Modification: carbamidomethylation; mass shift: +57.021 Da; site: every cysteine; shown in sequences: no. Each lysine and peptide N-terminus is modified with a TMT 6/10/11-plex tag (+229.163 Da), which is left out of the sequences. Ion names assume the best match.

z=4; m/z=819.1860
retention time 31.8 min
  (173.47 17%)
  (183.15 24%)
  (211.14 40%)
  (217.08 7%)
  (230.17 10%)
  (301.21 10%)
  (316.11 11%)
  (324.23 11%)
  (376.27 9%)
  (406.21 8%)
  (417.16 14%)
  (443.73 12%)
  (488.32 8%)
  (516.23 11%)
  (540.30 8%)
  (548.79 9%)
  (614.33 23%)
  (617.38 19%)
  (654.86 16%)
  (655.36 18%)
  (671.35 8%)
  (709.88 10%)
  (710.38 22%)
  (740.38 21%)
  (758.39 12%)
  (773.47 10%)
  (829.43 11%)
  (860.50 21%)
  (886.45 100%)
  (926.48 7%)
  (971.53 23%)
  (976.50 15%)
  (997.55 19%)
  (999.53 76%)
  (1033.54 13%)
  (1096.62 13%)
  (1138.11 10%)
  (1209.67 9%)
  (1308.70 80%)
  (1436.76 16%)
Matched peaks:
| m/z | ion |
|---|---|
| 183.15 | LP-CO internal |
| 211.14 | LP internal |
| 217.08 | TN(+0.98) internal |
| 230.17 | whole tag |
| 301.21 | b1 |
| 316.11 | DEA internal |
| 324.23 | LPL internal |
| 417.16 | TDEA internal |
| 488.32 | y4 |
| 540.30 | y9-NH3++ |
| 614.33 | b4 |
| 654.86 | y11++ |
| 655.36 | y11++ isotope |
| 671.35 | b5 |
| 709.88 | y12-H2O++ |
| 710.38 | y12-NH3++ |
| 740.38 | b6-H2O |
| 758.39 | b6 |
| 773.47 | y6 |
| 829.43 | b7 |
| 860.50 | y7 |
| 886.45 | b8 |
| 971.53 | a9 |
| 976.50 | y17++ |
| 997.55 | y8 |
| 999.53 | b9 |
| 1096.62 | y9 |
| 1138.11 | y20++ |
| 1209.67 | b11 |
| 1308.70 | y11 |
| 1436.76 | y12 |
Peptide: APTN(+0.98)GSAGLPLITDEAVQPDVHSWVVITR (highly likely, 95%)
Modifications: deamidation on N4; Molecular formula: C143[13C]4H234N37[15N]O46; Theoretical neutral mass: 3272.7244 Da; Error: -2.9 ppm; Cleavages seen: 16 of 28; Protein match: Putative SCP160 protein (CTHT_0044100, G0S906); Location: 1135-1163; Organism: Chaetomium thermophilum; Measured neutral mass: 3272.715 Da; Order not shown by the fragments: P2-N4, P10-L11, T13-V17, P19-D20, W24-V25, V26-R29

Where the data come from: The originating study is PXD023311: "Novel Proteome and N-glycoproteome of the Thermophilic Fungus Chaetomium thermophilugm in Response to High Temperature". Origin (species): Thermochaetoides thermophila. Sample conditions: strain: CGMCC 3.17990; material: mycelium; medium: CCM medium; time: 3 days growth; temperature: 30, 50 and 55 °C mixed in one TMT set; fraction: 2. Digested with trypsin. Fragmentation: HCD; instrument: Q Exactive Plus.